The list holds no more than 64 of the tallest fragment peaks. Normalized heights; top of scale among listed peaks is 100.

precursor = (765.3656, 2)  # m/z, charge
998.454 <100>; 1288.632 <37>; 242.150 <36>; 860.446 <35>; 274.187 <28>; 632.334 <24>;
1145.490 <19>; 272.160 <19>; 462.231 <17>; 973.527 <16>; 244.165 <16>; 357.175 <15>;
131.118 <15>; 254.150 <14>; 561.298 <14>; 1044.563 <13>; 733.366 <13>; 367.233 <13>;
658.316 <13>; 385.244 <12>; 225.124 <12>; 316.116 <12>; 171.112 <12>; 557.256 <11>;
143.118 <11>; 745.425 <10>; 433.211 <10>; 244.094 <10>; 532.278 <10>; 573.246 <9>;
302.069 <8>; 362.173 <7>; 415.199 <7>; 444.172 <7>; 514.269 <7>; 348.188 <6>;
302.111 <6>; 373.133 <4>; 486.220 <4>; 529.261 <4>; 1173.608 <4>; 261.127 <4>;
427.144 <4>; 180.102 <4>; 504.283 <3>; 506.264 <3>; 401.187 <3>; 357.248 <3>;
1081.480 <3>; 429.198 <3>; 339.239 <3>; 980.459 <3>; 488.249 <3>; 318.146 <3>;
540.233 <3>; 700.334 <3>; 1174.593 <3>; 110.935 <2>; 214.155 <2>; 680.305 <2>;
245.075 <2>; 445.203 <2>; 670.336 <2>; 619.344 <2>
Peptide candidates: {"AVTLM(+15.99)PNEGPDDVR": "probable"}
PTMs: oxidation on M5; Precursor mass error: -1.6 ppm; Cleavages seen: 6 of 13; Observed mass: 1528.717 Da
Assignments:
m/z 274.187: y2
m/z 658.316: y6
m/z 998.454: y9
m/z 1145.490: y10
m/z 573.246: y10++
m/z 680.305: y12++
m/z 171.112: b2
m/z 272.160: b3
m/z 385.244: b4
m/z 532.278: b5
m/z 254.150: b3-H2O
m/z 367.233: b4-H2O
m/z 514.269: b5-H2O
m/z 143.118: a2
m/z 244.165: a3
m/z 357.248: a4
m/z 504.283: a5
m/z 733.366: precursor-CH4SO++
m/z 244.094: NE internal
m/z 261.127: LM(+15.99) internal
m/z 362.173: TLM(+15.99) internal
Likely co-fragmented peptide: IQDEAIDIAVNNSK, 2+, precursor 765.39. Ions: b2 242.150, y3 348.188, b3 357.175, y4 462.231, b4 486.220, b5 557.256, y5 561.298, y6 632.334, b6 670.336, y8 860.446, y9 973.527, y10 1044.563, y11 1173.608, y12 1288.632

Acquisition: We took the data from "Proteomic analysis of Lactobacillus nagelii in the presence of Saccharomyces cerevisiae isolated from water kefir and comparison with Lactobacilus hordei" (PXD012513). Sample conditions: organism: Liquorilactobacillus hordei; strain: TMW 1.1822; material: whole culture cells; treatment: none (single culture); time: 10 hour; medium: water kefir medium. Proteins were digested with trypsin. Fragmentation: HCD; instrument: Q Exactive HF.